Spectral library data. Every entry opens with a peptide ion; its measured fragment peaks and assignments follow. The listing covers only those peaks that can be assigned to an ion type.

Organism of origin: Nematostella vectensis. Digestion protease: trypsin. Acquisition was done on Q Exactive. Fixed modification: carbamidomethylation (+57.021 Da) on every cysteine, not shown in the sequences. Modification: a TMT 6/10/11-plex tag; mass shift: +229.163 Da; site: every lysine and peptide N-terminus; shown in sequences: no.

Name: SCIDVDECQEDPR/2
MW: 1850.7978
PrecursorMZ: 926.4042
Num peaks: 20
112.087 18 immonium R-NH3
133.043 12 immonium C(cam)
158.092 21 y1-NH3
175.119 173 y1
230.169 109 cleaved tag
254.160 28 y2-H2O
255.144 66 y2-NH3
272.170 999 y2
317.200 28 b1
449.236 13 a2
477.232 47 b2
562.319 23 a3
590.314 23 b3
705.341 109 b4
804.406 24 b5
919.434 60 b6
933.366 14 y7
1048.483 21 b7
1563.618 20 b11-NH3
1580.628 29 b11
Conf.: 0.99

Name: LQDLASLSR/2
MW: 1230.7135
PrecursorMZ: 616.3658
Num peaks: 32
101.071 27 immonium Q
112.087 154 immonium R-NH3
158.092 174 y1-NH3
173.128 45 internal SL-CO
175.118 724 y1
185.128 27 internal LA
201.122 68 internal SL
230.169 999 cleaved tag
244.092 49 internal QD
245.123 240 y2-NH3
254.149 27 internal LAS-H2O
262.150 63 y2
272.159 33 internal LAS
315.258 199 a1
343.253 289 b1
357.175 38 internal QDL
358.206 45 y3-NH3
375.233 29 y3
462.265 38 y4
471.312 103 b2
533.304 59 y5
586.338 515 b3
646.385 394 y6
699.421 200 b4
742.463 27 a5
761.411 50 y7
770.457 148 b5
839.477 95 b6-H2O
857.490 181 b6
872.448 47 y8-NH3
889.470 95 y8
970.574 32 b7
Conf.: 0.99

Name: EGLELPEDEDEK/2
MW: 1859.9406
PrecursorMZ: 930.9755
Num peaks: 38
230.169 692 cleaved tag
300.154 23 internal GLE
331.216 118 a1
342.128 18 internal PED
359.211 230 b1
376.274 285 y1
388.238 19 a2
416.233 169 b2
487.306 43 y2-H2O
501.321 157 a3
505.316 534 y2
529.316 239 b3
545.756 19 y7²⁺
586.198 38 internal PEDED
620.343 116 y3
630.364 153 a4
658.358 999 b4
731.375 32 y4-H2O
743.447 147 a5
749.384 262 y4
771.442 518 b5
864.410 126 y5
969.540 19 a7
975.443 18 y6-H2O
993.449 40 y6
997.535 66 b7
1072.492 32 y7-H2O
1090.505 775 y7
1112.563 210 b8
1185.576 19 y8-H2O
1203.590 195 y8
1241.608 42 b9
1314.617 36 y9-H2O
1332.630 94 y9
1356.631 187 b10
1445.722 25 y10
1485.670 52 b11
1502.734 135 y11
Conf.: 0.99

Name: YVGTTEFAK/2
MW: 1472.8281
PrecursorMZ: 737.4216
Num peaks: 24
102.055 40 immonium E
120.081 56 immonium F
136.075 84 immonium Y
230.169 999 cleaved tag
365.237 137 a1
376.275 266 y1
393.232 300 b1
447.311 103 y2
464.305 60 a2
492.300 96 b2
549.320 54 b3
594.380 105 y3
622.377 30 a4
650.369 40 b4
723.425 57 y4
728.416 37 precursor-H2O²⁺
751.422 28 b5
824.470 71 y5
880.457 107 b6
925.517 41 y6
982.537 160 y7
1027.523 65 b7
1081.607 109 y8
1098.566 47 b8
Conf.: 0.99